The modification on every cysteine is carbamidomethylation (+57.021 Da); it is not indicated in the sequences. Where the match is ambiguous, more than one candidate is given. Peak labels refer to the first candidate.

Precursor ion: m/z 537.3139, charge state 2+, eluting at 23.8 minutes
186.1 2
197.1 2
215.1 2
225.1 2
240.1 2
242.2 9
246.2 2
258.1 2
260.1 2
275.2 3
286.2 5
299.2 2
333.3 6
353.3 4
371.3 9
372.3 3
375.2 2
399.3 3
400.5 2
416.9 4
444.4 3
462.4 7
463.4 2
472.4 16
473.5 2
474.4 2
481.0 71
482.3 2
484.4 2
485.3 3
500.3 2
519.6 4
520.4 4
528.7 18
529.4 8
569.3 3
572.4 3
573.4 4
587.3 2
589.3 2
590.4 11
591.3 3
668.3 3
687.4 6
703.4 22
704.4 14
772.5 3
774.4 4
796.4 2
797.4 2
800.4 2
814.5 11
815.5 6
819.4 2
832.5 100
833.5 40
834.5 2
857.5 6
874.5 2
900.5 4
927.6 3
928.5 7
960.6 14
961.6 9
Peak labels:
- y2, 246.2
- y3, 333.3
- y4, 462.4
- y5, 590.4
- y6, 703.4
- y7, 832.5
- y8, 960.6
- y8²⁺, 481.0
- b2, 242.2
- b3, 371.3
- b4, 484.4
- b8, 927.6
- y5-H2O, 572.4
- y5-NH3, 573.4
- y7-H2O, 814.5
- b2-NH3, 225.1
- b3-H2O, 353.3
- prec-H2O²⁺, 528.7
- b3 M+1, 372.3
- y4 M+1, 463.4
- y5 M+1, 591.3
- y7 M+1, 833.5
- y8 M+1, 961.6
ID: IKEIQESVK
Est. probability: 99%
PTMs: none
Precursor mass error: +0.4 ppm
Observed mass: 1072.613 Da
Residues whose order the peaks leave open: none

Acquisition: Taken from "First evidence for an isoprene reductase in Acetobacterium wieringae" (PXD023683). Sample details: organism: enrichment culture (Acetobacterium wieringae and Comamonas sp.); material: cells; medium: H2/bicarbonate minimal medium; treatment: isoprene; time: 10 days. Digest: trypsin. How were the spectra acquired? On Orbitrap Fusion Lumos, using HCD. Fragment masses are of low resolution, good to about 0.5 m/z.